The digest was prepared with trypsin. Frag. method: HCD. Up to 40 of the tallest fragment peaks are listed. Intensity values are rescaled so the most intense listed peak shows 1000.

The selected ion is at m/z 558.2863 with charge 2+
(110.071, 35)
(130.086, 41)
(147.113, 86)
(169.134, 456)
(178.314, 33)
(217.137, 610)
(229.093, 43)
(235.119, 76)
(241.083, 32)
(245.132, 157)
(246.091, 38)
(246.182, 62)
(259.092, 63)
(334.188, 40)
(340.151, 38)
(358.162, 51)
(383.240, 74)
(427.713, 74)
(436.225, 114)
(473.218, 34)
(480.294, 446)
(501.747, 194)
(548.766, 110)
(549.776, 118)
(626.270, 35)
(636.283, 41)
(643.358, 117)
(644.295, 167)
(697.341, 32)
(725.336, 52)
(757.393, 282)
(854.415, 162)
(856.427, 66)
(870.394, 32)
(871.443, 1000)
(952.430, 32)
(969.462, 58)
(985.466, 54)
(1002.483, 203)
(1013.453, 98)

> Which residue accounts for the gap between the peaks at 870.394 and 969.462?
The spacing of 99.068 matches valine (V), whose residue mass is 99.068.

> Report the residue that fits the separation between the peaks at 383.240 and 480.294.
The gap comes to 97.054. The residue that fits is proline (P), residue mass 97.053.

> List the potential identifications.
LMNNYPHVK
Match confidence: 0.99

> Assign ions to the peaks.
110.07,H immonium
130.09,y1-NH3
147.11,y1
217.14,a2
229.09,internal-NN
235.12,internal-PH
245.13,b2
246.09,internal-MN
246.18,y2
334.19,internal-PHV
383.24,y3
427.71,y7-NH3^2+
436.23,y7^2+
473.22,b4
480.29,y4
501.75,y8^2+
549.78,parent-NH3^2+
636.28,b5
643.36,y5
757.39,y6
854.42,y7-NH3
870.39,b7
871.44,y7
952.43,b8-NH3
969.46,b8
985.47,y8-NH3
1002.48,y8

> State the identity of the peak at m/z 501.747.
The ion at m/z 501.747 is y8^2+, corresponding to the last 8 residues (MNNYPHVK), charge 2+.

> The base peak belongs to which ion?
m/z 871.443 = y7; the last 7 residues (NNYPHVK), charge 1+.

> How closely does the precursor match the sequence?
We calculate m/z 558.2870, so the error is -1.2 ppm.

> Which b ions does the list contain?
b2, b4, b5, b7 and b8.